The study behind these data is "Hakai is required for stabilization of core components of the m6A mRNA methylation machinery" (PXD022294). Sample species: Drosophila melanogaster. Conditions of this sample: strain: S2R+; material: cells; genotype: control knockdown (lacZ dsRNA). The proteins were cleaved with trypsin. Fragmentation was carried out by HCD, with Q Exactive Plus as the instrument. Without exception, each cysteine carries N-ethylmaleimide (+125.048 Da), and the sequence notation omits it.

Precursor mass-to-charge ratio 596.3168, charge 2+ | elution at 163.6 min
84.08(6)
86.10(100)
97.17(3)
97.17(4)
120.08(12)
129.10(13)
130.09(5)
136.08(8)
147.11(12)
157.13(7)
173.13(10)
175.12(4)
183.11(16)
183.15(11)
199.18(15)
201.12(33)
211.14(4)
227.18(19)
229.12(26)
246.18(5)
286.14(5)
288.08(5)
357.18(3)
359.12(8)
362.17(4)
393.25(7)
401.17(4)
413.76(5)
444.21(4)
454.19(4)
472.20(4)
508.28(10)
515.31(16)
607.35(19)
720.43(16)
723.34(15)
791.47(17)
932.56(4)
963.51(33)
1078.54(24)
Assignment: LDGDAIVDFVK
How sure: 0.99
Could also be: none in contention
Modifications: none | Formula: C54H86N12O18 | Precursor error: +0.6 ppm | Matched intensity: 73% | Backbone bonds with an ion: 10 of 10 | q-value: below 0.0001 | From protein: LD29171p (Sec71, Q9VJW1) | Taxon: Drosophila melanogaster | Measured neutral mass: 1190.619 Da | Order not fixed by the main ion series: none
Annotation:
  84.08 imm. K-NH3
  86.10 imm. L/I
  120.08 imm. F
  129.10 y1-H2O
  130.09 y1-NH3
  147.11 y1
  201.12 a2
  229.12 b2
  246.18 y2
  286.14 b3
  288.08 internal DGD
  357.18 internal GDAI
  359.12 internal DGDA
  362.17 internal VDF
  393.25 y3
  401.17 b4
  444.21 a5
  454.19 b5-H2O
  472.20 b5
  508.28 y4
  607.35 y5
  720.43 y6
  791.47 y7
  963.51 y9
  1078.54 y10